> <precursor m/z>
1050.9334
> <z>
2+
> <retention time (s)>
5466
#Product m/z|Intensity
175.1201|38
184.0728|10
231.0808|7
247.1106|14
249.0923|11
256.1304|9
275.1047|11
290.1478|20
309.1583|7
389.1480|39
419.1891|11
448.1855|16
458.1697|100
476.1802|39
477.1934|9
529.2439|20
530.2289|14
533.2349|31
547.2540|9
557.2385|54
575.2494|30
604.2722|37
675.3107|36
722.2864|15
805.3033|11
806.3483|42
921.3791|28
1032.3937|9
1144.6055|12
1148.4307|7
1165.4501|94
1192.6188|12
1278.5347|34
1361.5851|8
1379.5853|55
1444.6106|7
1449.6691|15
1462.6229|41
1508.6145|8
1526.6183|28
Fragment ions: 175.1201 y(1), 231.0808 int(M[Oxidation]T-H2O), 247.1106 a(2), 249.0923 int(M[Oxidation]T), 275.1047 b(2), 290.1478 y(2), 389.1480 b(3), 419.1891 y(3), 448.1855 a(4), 458.1697 b(4)-H2O, 476.1802 b(4), 533.2349 y(4), 547.2540 a(5), 557.2385 b(5)-H2O, 575.2494 b(5), 604.2722 y(5), 675.3107 y(6), 722.2864 b(6), 806.3483 y(7), 921.3791 y(8), 1148.4307 y(10)-NH3, 1165.4501 y(10), 1278.5347 y(11), 1379.5853 y(12), 1462.6229 y(13)-CH4SO, 1508.6145 y(13)-H2O, 1526.6183 y(13)
Suggested sequence: [Glu->pyro-Glu]-EYNSVM[Oxidation]TLDEDMAANEDR 0.75
Precursor neutral mass: 2099.852 Da

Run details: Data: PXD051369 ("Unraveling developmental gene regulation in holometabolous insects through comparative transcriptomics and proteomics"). Sample: Bombyx mori. Conditions of this sample: material: whole animal; time: egg, freshly laid (white); stage: egg. The proteins had been digested by trypsin. Note that the data were acquired on Orbitrap Exploris 480 with HCD fragmentation.